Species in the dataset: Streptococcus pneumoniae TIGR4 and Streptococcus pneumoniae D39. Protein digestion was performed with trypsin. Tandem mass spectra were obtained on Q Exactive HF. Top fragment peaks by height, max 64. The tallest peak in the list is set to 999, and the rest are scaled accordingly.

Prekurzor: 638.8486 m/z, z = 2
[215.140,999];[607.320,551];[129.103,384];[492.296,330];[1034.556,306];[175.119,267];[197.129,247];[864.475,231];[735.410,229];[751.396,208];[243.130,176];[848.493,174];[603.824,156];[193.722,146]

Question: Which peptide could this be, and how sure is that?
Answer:
* EIADLKDFVAR: 99%

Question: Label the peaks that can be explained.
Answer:
215.14  a2+
607.32  y5+
492.30  y4+
1034.56  y9+
175.12  y1+
735.41  y6+
243.13  b2+
848.49  y7+